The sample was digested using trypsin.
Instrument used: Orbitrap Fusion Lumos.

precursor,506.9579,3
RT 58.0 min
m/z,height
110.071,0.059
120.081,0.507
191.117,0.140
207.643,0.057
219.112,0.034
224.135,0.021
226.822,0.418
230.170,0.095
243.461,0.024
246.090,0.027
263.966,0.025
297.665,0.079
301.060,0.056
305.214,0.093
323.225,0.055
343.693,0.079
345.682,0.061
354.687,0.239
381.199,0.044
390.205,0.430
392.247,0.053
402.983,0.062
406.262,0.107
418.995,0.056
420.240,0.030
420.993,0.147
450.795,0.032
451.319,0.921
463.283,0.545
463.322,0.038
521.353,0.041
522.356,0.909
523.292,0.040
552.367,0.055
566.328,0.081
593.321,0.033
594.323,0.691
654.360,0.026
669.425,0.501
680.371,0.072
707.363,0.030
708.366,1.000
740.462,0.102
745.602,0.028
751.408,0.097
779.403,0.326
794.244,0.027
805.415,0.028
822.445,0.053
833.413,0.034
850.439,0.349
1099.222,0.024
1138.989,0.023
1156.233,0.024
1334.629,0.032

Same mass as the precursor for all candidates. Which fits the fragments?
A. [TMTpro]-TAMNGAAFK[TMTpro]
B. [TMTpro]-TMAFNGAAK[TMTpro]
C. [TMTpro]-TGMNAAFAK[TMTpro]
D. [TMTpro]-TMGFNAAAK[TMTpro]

C ([TMTpro]-TGMNAAFAK[TMTpro]). How many b and y ions does each candidate match? 6 for A, 3 for B, 10 for C and 5 for D.

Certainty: 0.99
Peak labels:
| m/z | ion |
|---|---|
| 451.319 | y1 |
| 522.356 | y2 |
| 669.425 | y3 |
| 740.462 | y4 |
| 406.262 | b1 |
| 463.283 | b2 |
| 594.323 | b3 |
| 708.366 | b4 |
| 779.403 | b5 |
| 850.439 | b6 |
| 833.413 | b6-NH3 |
| 566.328 | a3 |
| 680.371 | a4 |
| 751.408 | a5 |
| 822.445 | a6 |
| 191.117 | internal AF-CO |
| 219.112 | internal AF |
| 246.090 | internal MN |
| 120.081 | F immonium |
| 305.214 | whole tag |